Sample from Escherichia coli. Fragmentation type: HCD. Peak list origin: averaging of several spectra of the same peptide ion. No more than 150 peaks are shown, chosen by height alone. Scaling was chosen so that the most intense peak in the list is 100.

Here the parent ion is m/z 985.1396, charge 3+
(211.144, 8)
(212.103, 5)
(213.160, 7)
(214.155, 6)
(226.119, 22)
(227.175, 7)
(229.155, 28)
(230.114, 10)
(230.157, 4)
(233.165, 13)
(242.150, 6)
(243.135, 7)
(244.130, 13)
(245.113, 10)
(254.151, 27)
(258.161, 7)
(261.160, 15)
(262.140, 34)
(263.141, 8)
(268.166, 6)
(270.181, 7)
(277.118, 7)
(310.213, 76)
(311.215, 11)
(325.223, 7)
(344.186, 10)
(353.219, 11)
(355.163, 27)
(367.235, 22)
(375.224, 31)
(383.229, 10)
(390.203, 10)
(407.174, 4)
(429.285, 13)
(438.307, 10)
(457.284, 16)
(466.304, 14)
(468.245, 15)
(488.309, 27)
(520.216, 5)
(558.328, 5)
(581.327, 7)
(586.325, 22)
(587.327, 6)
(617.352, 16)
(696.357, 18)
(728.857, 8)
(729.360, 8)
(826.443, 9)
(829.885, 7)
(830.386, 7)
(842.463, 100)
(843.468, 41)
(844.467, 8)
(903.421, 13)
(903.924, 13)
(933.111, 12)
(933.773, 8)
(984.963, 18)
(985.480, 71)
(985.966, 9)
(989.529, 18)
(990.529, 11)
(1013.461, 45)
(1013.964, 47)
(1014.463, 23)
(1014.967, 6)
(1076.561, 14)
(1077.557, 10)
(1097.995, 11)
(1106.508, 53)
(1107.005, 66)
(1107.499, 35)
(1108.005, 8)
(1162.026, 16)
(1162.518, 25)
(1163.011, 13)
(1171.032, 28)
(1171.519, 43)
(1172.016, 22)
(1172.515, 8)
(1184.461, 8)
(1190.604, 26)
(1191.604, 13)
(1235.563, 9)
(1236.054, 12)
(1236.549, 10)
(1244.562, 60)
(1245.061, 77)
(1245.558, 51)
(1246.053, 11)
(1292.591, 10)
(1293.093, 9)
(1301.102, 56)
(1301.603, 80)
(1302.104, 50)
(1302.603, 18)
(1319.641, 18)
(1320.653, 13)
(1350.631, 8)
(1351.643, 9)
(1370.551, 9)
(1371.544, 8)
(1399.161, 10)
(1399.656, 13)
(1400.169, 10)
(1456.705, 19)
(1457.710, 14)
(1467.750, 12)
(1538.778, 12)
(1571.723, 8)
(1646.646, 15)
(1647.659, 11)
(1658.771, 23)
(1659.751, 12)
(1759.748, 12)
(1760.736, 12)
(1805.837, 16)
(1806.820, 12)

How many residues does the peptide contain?
Length: 25 residues.

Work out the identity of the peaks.
213.160 = VL internal, 226.119 = PQ internal, 227.175 = LL internal, 233.165 = LF-CO internal, 243.135 = EL internal, 244.130 = y2-H2O, 245.113 = y2-NH3, 254.151 = b3, 261.160 = LF internal, 262.140 = y2, 263.141 = y2 isotope, 277.118 = FE internal, 310.213 = PVL internal, 311.215 = PVL internal isotope, 325.223 = a4, 353.219 = b4, 355.163 = PQE internal, 375.224 = y3, 390.203 = LFE internal, 407.174 = WGY internal, 438.307 = a5, 457.284 = PVLF internal, 466.304 = b5, 468.245 = PQEL internal, 488.309 = y4, 520.216 = FEWG internal, 581.327 = PQELL internal, 586.325 = PVLFE internal, 587.327 = PVLFE internal isotope, 617.352 = y5, 696.357 = PQELLD internal, 728.857 = y12²⁺, 729.360 = y12²⁺ isotope, 829.885 = y14²⁺, 830.386 = y14²⁺ isotope, 842.463 = y7, 843.468 = y7 isotope, 844.467 = y7 2nd isotope, 903.421 = y15²⁺, 903.924 = y15²⁺ isotope, 933.111 = y23³⁺, 989.529 = y8, 990.529 = y8 isotope, 1013.461 = y17²⁺, 1013.964 = y17²⁺ isotope, 1014.463 = y17²⁺ 2nd isotope, 1014.967 = y17²⁺ 3rd isotope, 1076.561 = y9, 1077.557 = y9 isotope, 1097.995 = y18-NH3²⁺, 1106.508 = y18²⁺, 1107.005 = y18²⁺ isotope, 1107.499 = y18²⁺ 2nd isotope, 1108.005 = y18²⁺ 3rd isotope, 1162.026 = y19-H2O²⁺, 1162.518 = y19-H2O²⁺ isotope, 1163.011 = y19-H2O²⁺ 2nd isotope, 1171.032 = y19²⁺, 1171.519 = y19²⁺ isotope, 1172.016 = y19²⁺ 2nd isotope, 1172.515 = y19²⁺ 3rd isotope, 1190.604 = y10, 1191.604 = y10 isotope, 1235.563 = y20-H2O²⁺, 1236.054 = y20-H2O²⁺ isotope, 1236.549 = y20-H2O²⁺ 2nd isotope, 1244.562 = y20²⁺, 1245.061 = y20²⁺ isotope, 1245.558 = y20²⁺ 2nd isotope, 1246.053 = y20²⁺ 3rd isotope, 1292.591 = y21-NH3²⁺, 1293.093 = y21-NH3²⁺ isotope, 1301.102 = y21²⁺, 1301.603 = y21²⁺ isotope, 1302.104 = y21²⁺ 2nd isotope, 1302.603 = y21²⁺ 3rd isotope, 1319.641 = y11, 1320.653 = y11 isotope, 1350.631 = y22²⁺, 1399.161 = y23²⁺, 1399.656 = y23²⁺ isotope, 1400.169 = y23²⁺ 2nd isotope, 1456.705 = y12, 1457.710 = y12 isotope, 1571.723 = y13, 1658.771 = y14, 1659.751 = y14 isotope, 1805.837 = y15, 1806.820 = y15 isotope

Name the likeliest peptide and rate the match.
GVPVLFEWGYFSDHENSFPQELLDK
Certainty: almost certain